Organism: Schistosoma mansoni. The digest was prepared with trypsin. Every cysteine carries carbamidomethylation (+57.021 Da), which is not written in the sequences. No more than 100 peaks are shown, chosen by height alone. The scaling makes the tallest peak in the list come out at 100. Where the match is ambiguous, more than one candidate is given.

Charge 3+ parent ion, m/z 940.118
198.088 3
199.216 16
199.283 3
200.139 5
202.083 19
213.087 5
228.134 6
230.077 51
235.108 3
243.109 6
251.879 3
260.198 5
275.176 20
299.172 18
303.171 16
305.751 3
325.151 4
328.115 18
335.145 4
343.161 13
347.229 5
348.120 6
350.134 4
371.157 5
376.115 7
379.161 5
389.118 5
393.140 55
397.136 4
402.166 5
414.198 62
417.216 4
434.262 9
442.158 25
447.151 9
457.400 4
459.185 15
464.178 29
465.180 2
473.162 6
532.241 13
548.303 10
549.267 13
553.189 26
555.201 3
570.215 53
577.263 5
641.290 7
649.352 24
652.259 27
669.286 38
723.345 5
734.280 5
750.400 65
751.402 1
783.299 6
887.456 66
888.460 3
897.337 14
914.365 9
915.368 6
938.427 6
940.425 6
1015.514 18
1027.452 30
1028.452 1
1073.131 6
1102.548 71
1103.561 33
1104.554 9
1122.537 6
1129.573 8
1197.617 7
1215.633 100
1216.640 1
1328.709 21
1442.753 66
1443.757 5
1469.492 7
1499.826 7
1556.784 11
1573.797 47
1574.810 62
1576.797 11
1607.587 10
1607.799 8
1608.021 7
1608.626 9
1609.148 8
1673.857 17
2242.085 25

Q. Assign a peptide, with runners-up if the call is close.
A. AINDYPDDNQVMNILSQHTTNSSLK
Match confidence: 99%
Other possibilities: none in contention

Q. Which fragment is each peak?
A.
200.139	internal-IN-CO
202.083	internal-NS
213.087	internal-PD
228.134	internal-IN
230.077	internal-ND
243.109	internal-NQ
260.198	y2+
299.172	b3+
328.115	internal-PDD
343.161	internal-IND
347.229	y3+
393.140	internal-NDY
414.198	b4+
434.262	y4+
442.158	internal-PDDN
473.162	internal-DDNQ
548.303	y5+
549.267	a5+
570.215	internal-PDDNQ
577.263	b5+
649.352	y6+
669.286	internal-PDDNQV
750.400	y7+
751.402	y7+ M+1
887.456	y8+
888.460	y8+ M+1
1015.514	y9+
1102.548	y10+
1103.561	y10+ M+1
1104.554	y10+ M+2
1197.617	y11-H2O+
1215.633	y11+
1216.640	y11+ M+1
1328.709	y12+
1442.753	y13+
1443.757	y13+ M+1
1556.784	y14-NH3+
1573.797	y14+
1574.810	y14+ M+1
2242.085	y20+

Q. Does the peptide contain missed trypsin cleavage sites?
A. Missed cleavages: none.

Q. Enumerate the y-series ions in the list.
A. y2, y3, y4, y5, y6, y7, y8, y9, y10, y11, y12, y13, y14 and y20.

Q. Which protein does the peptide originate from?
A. Putative geranylgeranyl pyrophosphate synthase (G4VP93), residues 226 to 250; number of other genes with the same peptide: 1.

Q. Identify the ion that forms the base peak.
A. Peak m/z 1215.633 -> y11+: the last 11 residues (LSQHTTNSSLK), charge 1+.